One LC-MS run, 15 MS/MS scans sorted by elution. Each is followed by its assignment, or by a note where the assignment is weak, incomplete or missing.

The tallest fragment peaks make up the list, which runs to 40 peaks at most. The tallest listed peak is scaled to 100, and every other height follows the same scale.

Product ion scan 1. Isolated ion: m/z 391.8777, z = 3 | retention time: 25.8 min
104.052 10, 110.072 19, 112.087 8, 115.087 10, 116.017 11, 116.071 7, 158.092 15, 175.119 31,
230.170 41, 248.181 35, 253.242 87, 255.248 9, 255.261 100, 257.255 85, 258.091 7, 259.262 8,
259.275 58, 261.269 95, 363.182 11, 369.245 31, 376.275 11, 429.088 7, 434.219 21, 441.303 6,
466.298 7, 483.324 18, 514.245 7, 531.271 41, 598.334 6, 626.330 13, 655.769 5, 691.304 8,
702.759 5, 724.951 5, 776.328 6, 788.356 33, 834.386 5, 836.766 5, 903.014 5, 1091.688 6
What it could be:
1) (+229.16)-RPC(+57.02)PAGMR | very strong
Bond coverage: 6 of 7; Observed mass: 1172.611 Da
Fragment assignments:
104.052 10 = immonium M, 110.072 19 = unknown, 112.087 8 = immonium R-NH3, 115.087 10 = unknown, 116.017 11 = unknown, 116.071 7 = unknown, 158.092 15 = y1-NH3, 175.119 31 = y1,
230.170 41 = tag ion, 248.181 35 = unknown, 253.242 87 = unknown, 255.248 9 = unknown, 255.261 100 = unknown, 257.255 85 = unknown, 258.091 7 = unknown, 259.262 8 = unknown,
259.275 58 = unknown, 261.269 95 = unknown, 363.182 11 = y3, 369.245 31 = unknown, 376.275 11 = unknown, 429.088 7 = unknown, 434.219 21 = y4, 441.303 6 = unknown,
466.298 7 = b2-NH3, 483.324 18 = b2, 514.245 7 = y5-NH3, 531.271 41 = y5, 598.334 6 = unknown, 626.330 13 = b3-NH3, 655.769 5 = unknown, 691.304 8 = y6,
702.759 5 = unknown, 724.951 5 = unknown, 776.328 6 = unknown, 788.356 33 = y7, 834.386 5 = unknown, 836.766 5 = unknown, 903.014 5 = unknown, 1091.688 6 = unknown

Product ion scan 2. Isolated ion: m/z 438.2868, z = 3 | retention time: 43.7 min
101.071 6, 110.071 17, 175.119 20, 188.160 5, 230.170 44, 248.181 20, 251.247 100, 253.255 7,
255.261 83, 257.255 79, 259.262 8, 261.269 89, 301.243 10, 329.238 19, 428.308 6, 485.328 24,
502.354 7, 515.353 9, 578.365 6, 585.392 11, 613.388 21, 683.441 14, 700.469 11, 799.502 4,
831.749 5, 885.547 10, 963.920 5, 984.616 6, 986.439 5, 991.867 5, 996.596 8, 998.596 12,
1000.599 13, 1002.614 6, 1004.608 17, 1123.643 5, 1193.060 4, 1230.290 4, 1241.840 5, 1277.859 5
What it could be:
1) (+229.16)-VVGQPAK(+229.16)R | very strong
Bond coverage: 5 of 7; Observed mass: 1311.839 Da
Fragment assignments:
101.071 6 = immonium Q, 110.071 17 = unknown, 175.119 20 = y1, 188.160 5 = unknown, 230.170 44 = tag ion, 248.181 20 = unknown, 251.247 100 = unknown, 253.255 7 = unknown,
255.261 83 = unknown, 257.255 79 = unknown, 259.262 8 = unknown, 261.269 89 = unknown, 301.243 10 = a1, 329.238 19 = b1, 428.308 6 = b2, 485.328 24 = b3,
502.354 7 = unknown, 515.353 9 = y2-NH3, 578.365 6 = unknown, 585.392 11 = a4, 613.388 21 = b4, 683.441 14 = y4-NH3, 700.469 11 = y4, 799.502 4 = unknown,
831.749 5 = unknown, 885.547 10 = y6, 963.920 5 = unknown, 984.616 6 = y7, 986.439 5 = unknown, 991.867 5 = unknown, 996.596 8 = unknown, 998.596 12 = unknown,
1000.599 13 = unknown, 1002.614 6 = unknown, 1004.608 17 = unknown, 1123.643 5 = unknown, 1193.060 4 = unknown, 1230.290 4 = unknown, 1241.840 5 = unknown, 1277.859 5 = unknown

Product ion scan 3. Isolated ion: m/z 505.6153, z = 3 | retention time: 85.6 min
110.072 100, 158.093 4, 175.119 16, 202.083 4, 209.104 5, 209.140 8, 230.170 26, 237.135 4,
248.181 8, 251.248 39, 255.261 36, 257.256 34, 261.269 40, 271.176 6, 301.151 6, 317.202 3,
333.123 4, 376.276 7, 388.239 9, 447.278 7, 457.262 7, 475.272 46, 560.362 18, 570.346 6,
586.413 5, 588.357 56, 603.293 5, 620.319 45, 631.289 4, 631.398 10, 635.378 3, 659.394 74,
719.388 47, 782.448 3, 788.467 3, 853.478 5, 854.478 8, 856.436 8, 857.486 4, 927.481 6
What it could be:
1) (+229.16)-SASLAHVNSMLR | very strong
Bond coverage: 8 of 11; Observed mass: 1513.824 Da
Fragment assignments:
110.072 100 = immonium H, 158.093 4 = y1-NH3, 175.119 16 = y1, 202.083 4 = int. NS, 209.104 5 = int. AH, 209.140 8 = int. HV-CO, 230.170 26 = tag ion, 237.135 4 = int. HV,
248.181 8 = unknown, 251.248 39 = unknown, 255.261 36 = unknown, 257.256 34 = unknown, 261.269 40 = unknown, 271.176 6 = y2-NH3, 301.151 6 = int. VNS, 317.202 3 = b1,
333.123 4 = int. NSM, 376.276 7 = unknown, 388.239 9 = b2, 447.278 7 = a3, 457.262 7 = b3-H2O, 475.272 46 = b3, 560.362 18 = a4, 570.346 6 = b4-H2O,
586.413 5 = unknown, 588.357 56 = b4, 603.293 5 = y5-NH3, 620.319 45 = y5, 631.289 4 = unknown, 631.398 10 = a5, 635.378 3 = unknown, 659.394 74 = b5,
719.388 47 = y6, 782.448 3 = unknown, 788.467 3 = unknown, 853.478 5 = unknown, 854.478 8 = unknown, 856.436 8 = unknown, 857.486 4 = unknown, 927.481 6 = y8

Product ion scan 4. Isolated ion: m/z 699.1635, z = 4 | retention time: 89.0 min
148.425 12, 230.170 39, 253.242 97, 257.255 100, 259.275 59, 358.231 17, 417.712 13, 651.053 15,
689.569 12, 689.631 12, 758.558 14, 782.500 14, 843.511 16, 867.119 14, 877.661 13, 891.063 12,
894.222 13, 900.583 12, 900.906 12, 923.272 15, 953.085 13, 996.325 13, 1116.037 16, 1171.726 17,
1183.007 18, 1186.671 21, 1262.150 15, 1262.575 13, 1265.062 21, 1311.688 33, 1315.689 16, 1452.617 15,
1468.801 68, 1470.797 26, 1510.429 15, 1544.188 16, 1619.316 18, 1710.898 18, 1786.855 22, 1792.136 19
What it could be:
1) (+229.16)-QIAAK(+229.16)INQPGQGGGDTGPLK(+229.16)R | strong
Bond coverage: 5 of 20; Observed mass: 2792.625 Da
Fragment assignments:
148.425 12 = unknown, 230.170 39 = tag ion, 253.242 97 = unknown, 257.255 100 = unknown, 259.275 59 = unknown, 358.231 17 = b1, 417.712 13 = unknown, 651.053 15 = unknown,
689.569 12 = unknown, 689.631 12 = unknown, 758.558 14 = unknown, 782.500 14 = y5-NH3, 843.511 16 = unknown, 867.119 14 = unknown, 877.661 13 = unknown, 891.063 12 = unknown,
894.222 13 = unknown, 900.583 12 = y6, 900.906 12 = unknown, 923.272 15 = unknown, 953.085 13 = unknown, 996.325 13 = unknown, 1116.037 16 = unknown, 1171.726 17 = unknown,
1183.007 18 = unknown, 1186.671 21 = y10, 1262.150 15 = unknown, 1262.575 13 = unknown, 1265.062 21 = unknown, 1311.688 33 = unknown, 1315.689 16 = unknown, 1452.617 15 = unknown,
1468.801 68 = y13, 1470.797 26 = unknown, 1510.429 15 = unknown, 1544.188 16 = unknown, 1619.316 18 = unknown, 1710.898 18 = y15, 1786.855 22 = unknown, 1792.136 19 = unknown

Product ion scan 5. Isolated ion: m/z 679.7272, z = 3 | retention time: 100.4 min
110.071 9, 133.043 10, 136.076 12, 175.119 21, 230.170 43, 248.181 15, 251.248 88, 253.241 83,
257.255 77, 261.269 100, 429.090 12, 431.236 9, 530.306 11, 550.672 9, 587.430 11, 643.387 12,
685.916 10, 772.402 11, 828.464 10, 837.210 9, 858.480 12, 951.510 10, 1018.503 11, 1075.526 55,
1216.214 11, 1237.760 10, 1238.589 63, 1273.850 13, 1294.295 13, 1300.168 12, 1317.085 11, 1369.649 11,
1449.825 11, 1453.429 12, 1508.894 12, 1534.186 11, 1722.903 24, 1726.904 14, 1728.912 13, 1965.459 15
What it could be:
1) (+229.16)-K(+229.16)IVYGC(+57.02)SQLVNAAR | very strong
Bond coverage: 9 of 13; Observed mass: 2036.160 Da
Fragment assignments:
110.071 9 = unknown, 133.043 10 = immonium C(cam), 136.076 12 = immonium Y, 175.119 21 = y1, 230.170 43 = tag ion, 248.181 15 = unknown, 251.248 88 = unknown, 253.241 83 = unknown,
257.255 77 = unknown, 261.269 100 = unknown, 429.090 12 = unknown, 431.236 9 = y4, 530.306 11 = y5, 550.672 9 = unknown, 587.430 11 = b1, 643.387 12 = y6,
685.916 10 = unknown, 772.402 11 = unknown, 828.464 10 = unknown, 837.210 9 = unknown, 858.480 12 = y8, 951.510 10 = unknown, 1018.503 11 = y9, 1075.526 55 = y10,
1216.214 11 = unknown, 1237.760 10 = unknown, 1238.589 63 = y11, 1273.850 13 = unknown, 1294.295 13 = unknown, 1300.168 12 = unknown, 1317.085 11 = unknown, 1369.649 11 = unknown,
1449.825 11 = unknown, 1453.429 12 = unknown, 1508.894 12 = unknown, 1534.186 11 = unknown, 1722.903 24 = unknown, 1726.904 14 = unknown, 1728.912 13 = unknown, 1965.459 15 = unknown

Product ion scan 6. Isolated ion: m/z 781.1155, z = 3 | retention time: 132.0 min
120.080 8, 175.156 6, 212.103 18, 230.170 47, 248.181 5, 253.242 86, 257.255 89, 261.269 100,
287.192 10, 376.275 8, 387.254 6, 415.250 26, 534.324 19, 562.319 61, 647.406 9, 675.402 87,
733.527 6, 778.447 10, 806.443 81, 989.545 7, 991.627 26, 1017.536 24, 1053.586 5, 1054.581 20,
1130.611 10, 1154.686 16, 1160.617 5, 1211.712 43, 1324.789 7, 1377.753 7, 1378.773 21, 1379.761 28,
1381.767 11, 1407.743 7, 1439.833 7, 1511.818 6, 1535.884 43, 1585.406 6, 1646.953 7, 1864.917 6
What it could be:
1) (+229.16)-GQFLMPNIGYGSNK(+229.16)K(+229.16) | very strong
Bond coverage: 12 of 14; Observed mass: 2340.325 Da
Fragment assignments:
120.080 8 = immonium F, 175.156 6 = unknown, 212.103 18 = int. PN, 230.170 47 = tag ion, 248.181 5 = unknown, 253.242 86 = unknown, 257.255 89 = unknown, 261.269 100 = unknown,
287.192 10 = b1, 376.275 8 = y1, 387.254 6 = a2, 415.250 26 = b2, 534.324 19 = a3, 562.319 61 = b3, 647.406 9 = a4, 675.402 87 = b4,
733.527 6 = y2, 778.447 10 = a5, 806.443 81 = b5, 989.545 7 = a7, 991.627 26 = y5, 1017.536 24 = b7, 1053.586 5 = unknown, 1054.581 20 = unknown,
1130.611 10 = b8, 1154.686 16 = y6, 1160.617 5 = unknown, 1211.712 43 = y7, 1324.789 7 = y8, 1377.753 7 = unknown, 1378.773 21 = unknown, 1379.761 28 = unknown,
1381.767 11 = unknown, 1407.743 7 = b11, 1439.833 7 = unknown, 1511.818 6 = unknown, 1535.884 43 = y10, 1585.406 6 = unknown, 1646.953 7 = unknown, 1864.917 6 = unknown

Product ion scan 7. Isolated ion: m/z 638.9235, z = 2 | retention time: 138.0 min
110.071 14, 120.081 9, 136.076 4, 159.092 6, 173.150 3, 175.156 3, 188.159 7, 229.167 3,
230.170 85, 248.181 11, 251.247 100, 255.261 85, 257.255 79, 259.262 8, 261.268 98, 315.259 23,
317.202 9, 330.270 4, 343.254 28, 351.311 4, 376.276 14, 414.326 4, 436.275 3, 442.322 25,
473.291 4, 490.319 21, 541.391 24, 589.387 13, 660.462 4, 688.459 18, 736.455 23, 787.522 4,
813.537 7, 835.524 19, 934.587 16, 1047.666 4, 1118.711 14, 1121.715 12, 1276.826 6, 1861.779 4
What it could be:
1) (+229.16)-IVVFVNK(+229.16) | very strong
Bond coverage: 6 of 6; Observed mass: 1275.832 Da
Fragment assignments:
110.071 14 = unknown, 120.081 9 = immonium F, 136.076 4 = unknown, 159.092 6 = unknown, 173.150 3 = unknown, 175.156 3 = unknown, 188.159 7 = unknown, 229.167 3 = unknown,
230.170 85 = tag ion, 248.181 11 = unknown, 251.247 100 = unknown, 255.261 85 = unknown, 257.255 79 = unknown, 259.262 8 = unknown, 261.268 98 = unknown, 315.259 23 = a1,
317.202 9 = unknown, 330.270 4 = unknown, 343.254 28 = b1, 351.311 4 = unknown, 376.276 14 = y1, 414.326 4 = a2, 436.275 3 = unknown, 442.322 25 = b2,
473.291 4 = y2-NH3, 490.319 21 = y2, 541.391 24 = b3, 589.387 13 = y3, 660.462 4 = a4, 688.459 18 = b4, 736.455 23 = y4, 787.522 4 = b5,
813.537 7 = unknown, 835.524 19 = y5, 934.587 16 = y6, 1047.666 4 = unknown, 1118.711 14 = unknown, 1121.715 12 = unknown, 1276.826 6 = unknown, 1861.779 4 = unknown

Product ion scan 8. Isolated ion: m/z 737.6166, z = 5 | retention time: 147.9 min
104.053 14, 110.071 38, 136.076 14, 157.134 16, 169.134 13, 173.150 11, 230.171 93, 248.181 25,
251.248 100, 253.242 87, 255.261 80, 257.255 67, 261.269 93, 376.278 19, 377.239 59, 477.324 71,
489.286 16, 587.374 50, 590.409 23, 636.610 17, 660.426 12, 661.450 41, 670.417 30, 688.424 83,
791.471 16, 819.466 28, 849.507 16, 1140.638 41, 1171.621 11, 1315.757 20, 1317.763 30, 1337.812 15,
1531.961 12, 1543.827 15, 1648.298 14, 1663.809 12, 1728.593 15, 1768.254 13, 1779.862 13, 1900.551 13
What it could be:
1) (+229.16)-FPLTMPVDGK(+229.16)PTWEEK(+229.16)PGHGMAITK(+229.16) | strong
Bond coverage: 10 of 24; Observed mass: 3683.047 Da
Fragment assignments:
104.053 14 = immonium M, 110.071 38 = immonium H, 136.076 14 = unknown, 157.134 16 = unknown, 169.134 13 = unknown, 173.150 11 = unknown, 230.171 93 = tag ion, 248.181 25 = unknown,
251.248 100 = unknown, 253.242 87 = unknown, 255.261 80 = unknown, 257.255 67 = unknown, 261.269 93 = unknown, 376.278 19 = y1, 377.239 59 = b1, 477.324 71 = y2,
489.286 16 = unknown, 587.374 50 = b3, 590.409 23 = y3, 636.610 17 = unknown, 660.426 12 = a4, 661.450 41 = y4, 670.417 30 = b4-H2O, 688.424 83 = b4,
791.471 16 = a5, 819.466 28 = b5, 849.507 16 = y6, 1140.638 41 = y9, 1171.621 11 = unknown, 1315.757 20 = unknown, 1317.763 30 = unknown, 1337.812 15 = unknown,
1531.961 12 = unknown, 1543.827 15 = unknown, 1648.298 14 = unknown, 1663.809 12 = unknown, 1728.593 15 = unknown, 1768.254 13 = unknown, 1779.862 13 = unknown, 1900.551 13 = unknown

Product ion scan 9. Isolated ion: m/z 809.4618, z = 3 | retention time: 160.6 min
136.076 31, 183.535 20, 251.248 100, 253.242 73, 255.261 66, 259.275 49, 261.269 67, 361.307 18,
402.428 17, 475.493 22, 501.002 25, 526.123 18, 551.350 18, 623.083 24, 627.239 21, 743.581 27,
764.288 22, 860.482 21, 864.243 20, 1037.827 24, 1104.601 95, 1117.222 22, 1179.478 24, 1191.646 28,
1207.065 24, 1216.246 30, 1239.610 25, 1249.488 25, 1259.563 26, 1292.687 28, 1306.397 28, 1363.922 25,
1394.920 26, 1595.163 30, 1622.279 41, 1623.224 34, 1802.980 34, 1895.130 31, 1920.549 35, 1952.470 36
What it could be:
1) (+229.16)-K(+229.16)SSPLYTSPFVSDLASLR | weak
Observed mass: 2425.364 Da
Fragment assignments:
136.076 31 = immonium Y, 183.535 20 = unknown, 251.248 100 = unknown, 253.242 73 = unknown, 255.261 66 = unknown, 259.275 49 = unknown, 261.269 67 = unknown, 361.307 18 = unknown,
402.428 17 = unknown, 475.493 22 = unknown, 501.002 25 = unknown, 526.123 18 = unknown, 551.350 18 = unknown, 623.083 24 = unknown, 627.239 21 = unknown, 743.581 27 = unknown,
764.288 22 = unknown, 860.482 21 = y8, 864.243 20 = unknown, 1037.827 24 = unknown, 1104.601 95 = y10, 1117.222 22 = unknown, 1179.478 24 = unknown, 1191.646 28 = y11,
1207.065 24 = unknown, 1216.246 30 = unknown, 1239.610 25 = unknown, 1249.488 25 = unknown, 1259.563 26 = unknown, 1292.687 28 = y12, 1306.397 28 = unknown, 1363.922 25 = unknown,
1394.920 26 = unknown, 1595.163 30 = unknown, 1622.279 41 = unknown, 1623.224 34 = unknown, 1802.980 34 = unknown, 1895.130 31 = unknown, 1920.549 35 = unknown, 1952.470 36 = unknown

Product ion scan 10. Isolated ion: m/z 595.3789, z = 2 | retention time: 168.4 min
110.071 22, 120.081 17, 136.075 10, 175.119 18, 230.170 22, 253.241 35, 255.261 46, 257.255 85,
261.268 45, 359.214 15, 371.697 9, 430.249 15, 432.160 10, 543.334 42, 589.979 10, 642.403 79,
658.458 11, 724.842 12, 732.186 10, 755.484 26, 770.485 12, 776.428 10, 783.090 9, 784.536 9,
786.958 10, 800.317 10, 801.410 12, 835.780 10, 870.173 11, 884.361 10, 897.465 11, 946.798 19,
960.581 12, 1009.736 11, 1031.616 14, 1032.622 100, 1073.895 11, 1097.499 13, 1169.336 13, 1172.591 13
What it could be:
1) (+229.16)-EALVILFR | very strong
Bond coverage: 6 of 7; Observed mass: 1188.743 Da
Fragment assignments:
110.071 22 = unknown, 120.081 17 = immonium F, 136.075 10 = unknown, 175.119 18 = y1, 230.170 22 = tag ion, 253.241 35 = unknown, 255.261 46 = unknown, 257.255 85 = unknown,
261.268 45 = unknown, 359.214 15 = b1, 371.697 9 = unknown, 430.249 15 = b2, 432.160 10 = unknown, 543.334 42 = b3, 589.979 10 = unknown, 642.403 79 = b4,
658.458 11 = unknown, 724.842 12 = unknown, 732.186 10 = unknown, 755.484 26 = b5, 770.485 12 = unknown, 776.428 10 = unknown, 783.090 9 = unknown, 784.536 9 = unknown,
786.958 10 = unknown, 800.317 10 = unknown, 801.410 12 = unknown, 835.780 10 = unknown, 870.173 11 = unknown, 884.361 10 = unknown, 897.465 11 = unknown, 946.798 19 = unknown,
960.581 12 = unknown, 1009.736 11 = unknown, 1031.616 14 = unknown, 1032.622 100 = unknown, 1073.895 11 = unknown, 1097.499 13 = unknown, 1169.336 13 = unknown, 1172.591 13 = unknown

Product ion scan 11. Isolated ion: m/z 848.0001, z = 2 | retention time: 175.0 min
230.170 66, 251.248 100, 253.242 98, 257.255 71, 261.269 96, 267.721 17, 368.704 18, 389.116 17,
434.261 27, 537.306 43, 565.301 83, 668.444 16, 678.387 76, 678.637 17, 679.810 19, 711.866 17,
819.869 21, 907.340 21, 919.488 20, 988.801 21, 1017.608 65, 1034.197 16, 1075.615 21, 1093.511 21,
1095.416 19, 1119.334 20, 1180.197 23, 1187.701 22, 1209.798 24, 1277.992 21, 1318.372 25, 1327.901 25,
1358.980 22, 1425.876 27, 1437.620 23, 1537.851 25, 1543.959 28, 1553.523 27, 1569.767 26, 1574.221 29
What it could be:
1) (+229.16)-GFMLPSGLSLSK(+229.16) | strong
Bond coverage: 4 of 11; Observed mass: 1693.986 Da
Fragment assignments:
230.170 66 = tag ion, 251.248 100 = unknown, 253.242 98 = unknown, 257.255 71 = unknown, 261.269 96 = unknown, 267.721 17 = unknown, 368.704 18 = unknown, 389.116 17 = unknown,
434.261 27 = b2, 537.306 43 = a3, 565.301 83 = b3, 668.444 16 = unknown, 678.387 76 = b4, 678.637 17 = unknown, 679.810 19 = unknown, 711.866 17 = unknown,
819.869 21 = unknown, 907.340 21 = unknown, 919.488 20 = b7, 988.801 21 = unknown, 1017.608 65 = y8, 1034.197 16 = unknown, 1075.615 21 = unknown, 1093.511 21 = unknown,
1095.416 19 = unknown, 1119.334 20 = unknown, 1180.197 23 = unknown, 1187.701 22 = unknown, 1209.798 24 = unknown, 1277.992 21 = unknown, 1318.372 25 = unknown, 1327.901 25 = unknown,
1358.980 22 = unknown, 1425.876 27 = unknown, 1437.620 23 = unknown, 1537.851 25 = unknown, 1543.959 28 = unknown, 1553.523 27 = unknown, 1569.767 26 = unknown, 1574.221 29 = unknown

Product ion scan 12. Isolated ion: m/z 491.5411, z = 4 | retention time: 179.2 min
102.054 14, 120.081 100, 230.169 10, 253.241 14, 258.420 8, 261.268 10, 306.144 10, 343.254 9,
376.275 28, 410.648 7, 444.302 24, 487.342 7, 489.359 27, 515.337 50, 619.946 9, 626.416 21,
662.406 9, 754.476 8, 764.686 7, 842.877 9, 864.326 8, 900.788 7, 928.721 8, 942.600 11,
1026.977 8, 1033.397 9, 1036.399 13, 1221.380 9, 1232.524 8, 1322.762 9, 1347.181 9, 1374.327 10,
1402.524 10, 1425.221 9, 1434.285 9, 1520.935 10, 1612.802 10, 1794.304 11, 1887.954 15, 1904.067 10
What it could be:
1) (+229.16)-ITAFESAFLQHIK(+229.16) | very strong
Bond coverage: 8 of 12; Observed mass: 1962.135 Da
Fragment assignments:
102.054 14 = immonium E, 120.081 100 = immonium F, 230.169 10 = tag ion, 253.241 14 = unknown, 258.420 8 = unknown, 261.268 10 = unknown, 306.144 10 = int. SAF, 343.254 9 = b1,
376.275 28 = y1, 410.648 7 = unknown, 444.302 24 = b2, 487.342 7 = a3, 489.359 27 = y2, 515.337 50 = b3, 619.946 9 = unknown, 626.416 21 = y3,
662.406 9 = b4, 754.476 8 = y4, 764.686 7 = unknown, 842.877 9 = unknown, 864.326 8 = unknown, 900.788 7 = unknown, 928.721 8 = unknown, 942.600 11 = unknown,
1026.977 8 = unknown, 1033.397 9 = unknown, 1036.399 13 = unknown, 1221.380 9 = unknown, 1232.524 8 = unknown, 1322.762 9 = unknown, 1347.181 9 = unknown, 1374.327 10 = unknown,
1402.524 10 = unknown, 1425.221 9 = unknown, 1434.285 9 = unknown, 1520.935 10 = unknown, 1612.802 10 = unknown, 1794.304 11 = unknown, 1887.954 15 = unknown, 1904.067 10 = unknown

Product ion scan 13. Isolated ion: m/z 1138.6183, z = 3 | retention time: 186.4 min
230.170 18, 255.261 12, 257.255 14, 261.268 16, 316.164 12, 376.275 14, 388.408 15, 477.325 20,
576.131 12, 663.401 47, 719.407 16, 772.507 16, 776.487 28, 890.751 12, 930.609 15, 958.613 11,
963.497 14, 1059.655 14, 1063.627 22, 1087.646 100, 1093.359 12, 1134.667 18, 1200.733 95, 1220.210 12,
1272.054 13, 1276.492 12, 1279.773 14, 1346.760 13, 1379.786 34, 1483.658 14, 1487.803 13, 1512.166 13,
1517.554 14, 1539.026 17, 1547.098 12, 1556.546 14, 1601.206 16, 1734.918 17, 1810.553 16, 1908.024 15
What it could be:
1) (+229.16)-K(+229.16)GQSVEIPC(+57.02)EFTSNPFATSVIWTK(+229.16) | strong
Bond coverage: 10 of 23; Observed mass: 3412.833 Da
Fragment assignments:
230.170 18 = tag ion, 255.261 12 = unknown, 257.255 14 = unknown, 261.268 16 = unknown, 316.164 12 = int. PFA, 376.275 14 = y1, 388.408 15 = unknown, 477.325 20 = y2,
576.131 12 = unknown, 663.401 47 = y3, 719.407 16 = unknown, 772.507 16 = b3, 776.487 28 = y4, 890.751 12 = unknown, 930.609 15 = a5, 958.613 11 = b5,
963.497 14 = unknown, 1059.655 14 = a6, 1063.627 22 = y7, 1087.646 100 = b6, 1093.359 12 = unknown, 1134.667 18 = y8, 1200.733 95 = b7, 1220.210 12 = unknown,
1272.054 13 = unknown, 1276.492 12 = unknown, 1279.773 14 = b8-H2O, 1346.760 13 = unknown, 1379.786 34 = unknown, 1483.658 14 = unknown, 1487.803 13 = unknown, 1512.166 13 = unknown,
1517.554 14 = unknown, 1539.026 17 = unknown, 1547.098 12 = unknown, 1556.546 14 = unknown, 1601.206 16 = unknown, 1734.918 17 = unknown, 1810.553 16 = unknown, 1908.024 15 = unknown

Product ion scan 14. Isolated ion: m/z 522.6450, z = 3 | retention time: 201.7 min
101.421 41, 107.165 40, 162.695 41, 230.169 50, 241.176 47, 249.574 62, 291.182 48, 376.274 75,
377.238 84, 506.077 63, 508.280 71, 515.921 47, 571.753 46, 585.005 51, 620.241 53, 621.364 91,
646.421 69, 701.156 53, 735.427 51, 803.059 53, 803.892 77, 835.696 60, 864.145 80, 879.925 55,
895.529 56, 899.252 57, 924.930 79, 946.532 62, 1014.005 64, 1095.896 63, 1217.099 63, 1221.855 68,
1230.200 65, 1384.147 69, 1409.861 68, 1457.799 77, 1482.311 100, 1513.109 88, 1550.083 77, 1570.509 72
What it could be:
1) (+229.16)-FMILPDMLK(+229.16) | very strong
Bond coverage: 6 of 8; Observed mass: 1564.913 Da
Fragment assignments:
101.421 41 = unknown, 107.165 40 = unknown, 162.695 41 = unknown, 230.169 50 = tag ion, 241.176 47 = unknown, 249.574 62 = unknown, 291.182 48 = unknown, 376.274 75 = y1,
377.238 84 = b1, 506.077 63 = unknown, 508.280 71 = b2, 515.921 47 = unknown, 571.753 46 = unknown, 585.005 51 = unknown, 620.241 53 = unknown, 621.364 91 = b3,
646.421 69 = unknown, 701.156 53 = unknown, 735.427 51 = y4, 803.059 53 = unknown, 803.892 77 = unknown, 835.696 60 = unknown, 864.145 80 = unknown, 879.925 55 = unknown,
895.529 56 = unknown, 899.252 57 = unknown, 924.930 79 = unknown, 946.532 62 = b6, 1014.005 64 = unknown, 1095.896 63 = unknown, 1217.099 63 = unknown, 1221.855 68 = unknown,
1230.200 65 = unknown, 1384.147 69 = unknown, 1409.861 68 = unknown, 1457.799 77 = unknown, 1482.311 100 = unknown, 1513.109 88 = unknown, 1550.083 77 = unknown, 1570.509 72 = unknown

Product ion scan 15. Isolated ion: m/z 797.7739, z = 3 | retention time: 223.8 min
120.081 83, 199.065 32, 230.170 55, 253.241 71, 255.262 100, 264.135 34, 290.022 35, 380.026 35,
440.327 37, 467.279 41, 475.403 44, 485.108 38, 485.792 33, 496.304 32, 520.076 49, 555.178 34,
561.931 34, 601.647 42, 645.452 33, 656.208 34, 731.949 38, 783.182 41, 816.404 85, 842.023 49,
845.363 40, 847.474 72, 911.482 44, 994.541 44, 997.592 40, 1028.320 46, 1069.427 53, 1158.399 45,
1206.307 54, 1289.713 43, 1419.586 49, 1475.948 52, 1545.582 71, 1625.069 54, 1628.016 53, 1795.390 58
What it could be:
1) (+229.16)-ILFDEFLQAIRPPMSQTR | weak
Observed mass: 2390.300 Da
Fragment assignments:
120.081 83 = immonium F, 199.065 32 = unknown, 230.170 55 = tag ion, 253.241 71 = unknown, 255.262 100 = unknown, 264.135 34 = unknown, 290.022 35 = unknown, 380.026 35 = unknown,
440.327 37 = unknown, 467.279 41 = unknown, 475.403 44 = unknown, 485.108 38 = unknown, 485.792 33 = unknown, 496.304 32 = unknown, 520.076 49 = unknown, 555.178 34 = unknown,
561.931 34 = unknown, 601.647 42 = unknown, 645.452 33 = unknown, 656.208 34 = unknown, 731.949 38 = unknown, 783.182 41 = unknown, 816.404 85 = y7, 842.023 49 = unknown,
845.363 40 = unknown, 847.474 72 = b5, 911.482 44 = unknown, 994.541 44 = b6, 997.592 40 = unknown, 1028.320 46 = unknown, 1069.427 53 = unknown, 1158.399 45 = unknown,
1206.307 54 = unknown, 1289.713 43 = b9-NH3, 1419.586 49 = unknown, 1475.948 52 = unknown, 1545.582 71 = unknown, 1625.069 54 = unknown, 1628.016 53 = unknown, 1795.390 58 = unknown

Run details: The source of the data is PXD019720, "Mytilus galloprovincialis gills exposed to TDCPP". Sample organism: Mytilus galloprovincialis. Recorded for this sample: run type: fraction series; material: gills; mixed conditions: control, solvent control (acetone) and TDCPP 10 µg/L at 7 and 28 days; extract: high pH reversed-phase peptide fraction; fraction: fraction 8. Protein cleavage by trypsin. The peptides were measured on LTQ Orbitrap Elite.